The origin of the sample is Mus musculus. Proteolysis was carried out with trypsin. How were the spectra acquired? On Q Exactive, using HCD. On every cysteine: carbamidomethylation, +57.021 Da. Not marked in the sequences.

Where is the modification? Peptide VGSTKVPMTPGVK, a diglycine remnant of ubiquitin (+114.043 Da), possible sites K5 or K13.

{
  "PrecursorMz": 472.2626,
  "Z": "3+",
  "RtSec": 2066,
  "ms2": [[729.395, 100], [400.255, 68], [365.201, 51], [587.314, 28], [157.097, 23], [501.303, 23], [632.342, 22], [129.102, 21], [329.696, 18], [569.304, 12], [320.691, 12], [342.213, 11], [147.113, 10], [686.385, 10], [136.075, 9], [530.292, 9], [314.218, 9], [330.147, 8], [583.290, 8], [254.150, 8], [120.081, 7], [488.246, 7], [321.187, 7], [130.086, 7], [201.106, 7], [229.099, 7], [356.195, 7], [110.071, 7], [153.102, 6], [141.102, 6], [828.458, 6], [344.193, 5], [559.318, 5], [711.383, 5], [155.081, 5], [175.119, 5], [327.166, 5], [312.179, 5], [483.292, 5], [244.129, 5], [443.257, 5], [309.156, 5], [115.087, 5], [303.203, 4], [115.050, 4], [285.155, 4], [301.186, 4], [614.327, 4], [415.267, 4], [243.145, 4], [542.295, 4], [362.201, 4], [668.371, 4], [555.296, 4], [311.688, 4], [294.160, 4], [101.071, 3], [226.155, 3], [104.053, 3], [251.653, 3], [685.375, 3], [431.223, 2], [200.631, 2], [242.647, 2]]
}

Site: K5. Peptide: VGSTK[GG]VPMTPGVK. The ions y7++ at 365.201, y4+ at 400.255 and y7+ at 729.395 fit K5 and not K13.

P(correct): 99%
Fragment assignments: 104.05 immonium M, 129.10 a2+, 130.09 y1-NH3+, 147.11 y1+, 155.08 internal PG, 157.10 b2+, 200.63 y4++, 201.11 internal PM-CO, 229.10 internal PM, 244.13 b3+, 254.15 internal PGV, 285.16 b5-H2O++, 294.16 b5++, 303.20 y3+, 314.22 internal K[GG]V-CO, 327.17 b4-H2O+, 330.15 internal PMT, 342.21 internal K[GG]V, 344.19 internal TK[GG], 356.20 y7-H2O++, 365.20 y7++, 400.26 y4+, 431.22 internal STK[GG], 443.26 internal TK[GG]V, 483.29 y5-H2O+, 488.25 internal GSTK[GG], 501.30 y5+, 530.29 internal STK[GG]V, 559.32 a5+, 569.30 b5-H2O+, 583.29 internal PMTPGV, 587.31 b5+, 614.33 y6-H2O+, 632.34 y6+, 668.37 b6-H2O+, 686.39 b6+, 711.38 y7-H2O+, 729.40 y7+, 828.46 y8+